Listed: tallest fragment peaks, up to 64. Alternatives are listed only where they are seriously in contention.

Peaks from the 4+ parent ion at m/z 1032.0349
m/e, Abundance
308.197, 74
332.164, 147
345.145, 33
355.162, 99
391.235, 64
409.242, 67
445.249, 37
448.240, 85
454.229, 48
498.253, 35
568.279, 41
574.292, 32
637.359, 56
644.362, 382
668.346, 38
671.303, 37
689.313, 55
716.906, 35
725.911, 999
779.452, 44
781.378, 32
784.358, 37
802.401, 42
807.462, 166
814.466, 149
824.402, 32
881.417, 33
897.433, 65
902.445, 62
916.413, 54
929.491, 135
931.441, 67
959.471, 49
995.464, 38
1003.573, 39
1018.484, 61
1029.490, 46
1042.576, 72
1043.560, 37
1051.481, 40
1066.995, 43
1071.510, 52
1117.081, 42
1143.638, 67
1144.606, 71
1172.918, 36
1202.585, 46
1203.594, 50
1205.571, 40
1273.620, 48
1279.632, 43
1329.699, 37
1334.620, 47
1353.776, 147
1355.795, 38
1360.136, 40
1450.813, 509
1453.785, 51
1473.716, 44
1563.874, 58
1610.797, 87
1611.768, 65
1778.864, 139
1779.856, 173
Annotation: 448.240 is y4, 644.362 is y6 +PV, 814.466 is y8 +GI, 929.491 is y9 +D, 1042.576 is y10 +I, 1143.638 is y11 +T, 1353.776 is y13 +PL, 1450.813 is y14 +P, 725.911 is y14(2+), 1563.874 is y15 +L, 332.164 is b3 +SMI, 445.249 is b4 +L, 574.292 is b5 +E, 689.313 is b6 +D, 802.401 is b7 +L, 931.441 is b8 +E, 1018.484 is b9 +S, 1202.585 is b11 +AL, 1273.620 is b12 +A, 1610.797 is b15 +EHA, 1778.864 is b17 +PA, 1066.995 is b20(2+) +PQE, 716.906 is y14-H2O(2+), 1117.081 is y21-NH3(2+), 671.303 is b6-H2O, 1071.510 is b10-H2O, 308.197 is internal LPP, 355.162 is internal PQE, 409.242 is internal PPLT, 454.229 is internal PQEV, 498.253 is internal PVSVD, 637.359 is internal PPLTID, 1203.594 is b11+i, 1779.856 is b17+i
Best match: SMILEDLESALAEHAPAPQEVNSELPPLTIDGIPVSVDK, 99%
PTMs: none; Formula: C181H294N44O63S; Theoretical neutral mass: 4124.0875 Da; Precursor error: +5.6 ppm; Matched intensity: 74%; Cleavages seen: 21 of 38; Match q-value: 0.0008; Species: Homo sapiens; Neutral mass: 4124.110 Da

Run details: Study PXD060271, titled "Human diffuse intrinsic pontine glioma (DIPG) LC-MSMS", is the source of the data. The biological source of the sample is Homo sapiens. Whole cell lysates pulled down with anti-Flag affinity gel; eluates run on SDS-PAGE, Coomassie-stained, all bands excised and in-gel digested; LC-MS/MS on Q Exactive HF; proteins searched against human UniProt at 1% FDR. Sample details: material: cells; extract: anti-Flag immunoprecipitation. Digestion was done with trypsin. Recorded with HCD fragmentation (instrument: Q Exactive HF).